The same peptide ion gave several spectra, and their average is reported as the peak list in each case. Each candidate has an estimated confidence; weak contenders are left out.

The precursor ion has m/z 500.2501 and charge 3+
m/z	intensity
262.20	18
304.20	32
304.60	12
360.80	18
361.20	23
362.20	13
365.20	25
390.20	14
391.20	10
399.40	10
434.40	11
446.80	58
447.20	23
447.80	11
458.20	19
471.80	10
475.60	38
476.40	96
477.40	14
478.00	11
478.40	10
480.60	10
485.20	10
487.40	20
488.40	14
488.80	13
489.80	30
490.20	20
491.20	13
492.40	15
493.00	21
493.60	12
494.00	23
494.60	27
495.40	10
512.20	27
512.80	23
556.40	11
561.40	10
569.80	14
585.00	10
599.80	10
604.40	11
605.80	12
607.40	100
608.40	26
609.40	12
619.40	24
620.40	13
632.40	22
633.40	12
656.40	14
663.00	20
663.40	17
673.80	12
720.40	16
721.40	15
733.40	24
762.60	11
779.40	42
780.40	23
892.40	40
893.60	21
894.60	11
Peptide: VFGQEAFLMDVSR - 0.99
Modified residues: none
Theoretical neutral mass: 1497.7286 Da
Fragment matches:
262.20	18	y2
304.20	32	b3
304.60	12	unknown
360.80	18	y6++
361.20	23	y3
362.20	13	unknown
365.20	25	unknown
390.20	14	b7++
391.20	10	unknown
399.40	10	unknown
434.40	11	y7++
446.80	58	b8++
447.20	23	unknown
447.80	11	unknown
458.20	19	unknown
471.80	10	unknown
475.60	38	unknown
476.40	96	y4
477.40	14	y4 isotope
478.00	11	unknown
478.40	10	unknown
480.60	10	unknown
485.20	10	unknown
487.40	20	unknown
488.40	14	unknown
488.80	13	unknown
489.80	30	unknown
490.20	20	unknown
491.20	13	unknown
492.40	15	unknown
493.00	21	unknown
493.60	12	unknown
494.00	23	unknown
494.60	27	p-H2O+++
495.40	10	unknown
512.20	27	unknown
512.80	23	unknown
556.40	11	unknown
561.40	10	unknown
569.80	14	b10++
585.00	10	unknown
599.80	10	unknown
604.40	11	unknown
605.80	12	unknown
607.40	100	y5
608.40	26	y5 isotope
609.40	12	unknown
619.40	24	b11++
620.40	13	unknown
632.40	22	b6
633.40	12	b6 isotope
656.40	14	unknown
663.00	20	b12++
663.40	17	unknown
673.80	12	unknown
720.40	16	y6
721.40	15	unknown
733.40	24	unknown
762.60	11	unknown
779.40	42	b7
780.40	23	b7 isotope
892.40	40	b8
893.60	21	b8 isotope
894.60	11	unknown

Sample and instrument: Material from Danio rerio was analysed. Spectra were acquired by CID fragmentation. Fragment m/z values are accurate only to about 0.5.